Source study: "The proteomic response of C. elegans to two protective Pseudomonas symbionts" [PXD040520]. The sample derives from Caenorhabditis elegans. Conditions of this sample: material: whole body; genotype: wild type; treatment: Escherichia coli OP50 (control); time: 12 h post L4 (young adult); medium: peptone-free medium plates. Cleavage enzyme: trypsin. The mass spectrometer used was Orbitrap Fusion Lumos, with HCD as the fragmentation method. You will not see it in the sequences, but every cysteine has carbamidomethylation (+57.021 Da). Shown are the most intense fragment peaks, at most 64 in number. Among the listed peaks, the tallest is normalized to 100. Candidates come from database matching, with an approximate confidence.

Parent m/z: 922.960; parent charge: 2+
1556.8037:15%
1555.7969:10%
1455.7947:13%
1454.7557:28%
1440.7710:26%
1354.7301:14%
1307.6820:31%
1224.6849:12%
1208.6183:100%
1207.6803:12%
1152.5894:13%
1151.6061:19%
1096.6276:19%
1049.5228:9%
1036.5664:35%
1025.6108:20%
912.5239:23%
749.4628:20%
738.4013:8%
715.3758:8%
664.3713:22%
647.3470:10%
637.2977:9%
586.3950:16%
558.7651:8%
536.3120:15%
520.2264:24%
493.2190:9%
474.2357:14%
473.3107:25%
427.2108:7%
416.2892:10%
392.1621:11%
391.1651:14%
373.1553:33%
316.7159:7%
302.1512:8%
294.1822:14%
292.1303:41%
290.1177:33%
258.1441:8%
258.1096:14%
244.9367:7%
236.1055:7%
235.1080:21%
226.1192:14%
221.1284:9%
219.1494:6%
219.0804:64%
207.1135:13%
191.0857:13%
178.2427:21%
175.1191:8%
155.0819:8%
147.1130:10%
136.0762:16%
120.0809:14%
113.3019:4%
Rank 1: M[+15.9949]AATFVGN[+0.9840]STAIQELFK
Confidence: firm, 98%
Mods: oxidation on M1 and deamidation on N8 | Monoisotopic mass: 1843.9026 Da | Intensity explained: 55% | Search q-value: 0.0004 | Order not fixed by the main ion series: M1-A2, S9-I12, E14-L15
Assigned peaks: 120.0809 F immonium, 147.1130 y1, 155.0819 b2-CH4SO, 191.0857 a2, 219.0804 b2, 226.1192 b3-CH4SO, 258.1096 int(QE), 290.1177 b3, 294.1822 y2, 373.1553 b4-H2O, 391.1651 b4, 474.2357 b5-CH4SO, 520.2264 b5-H2O, 536.3120 y4, 637.2977 b6, 647.3470 y5-NH3, 664.3713 y5, 1036.5664 y9, 1151.6061 y10, 1208.6183 y11, 1307.6820 y12, 1454.7557 y13, 1555.7969 y14, 1556.8037 y14 13C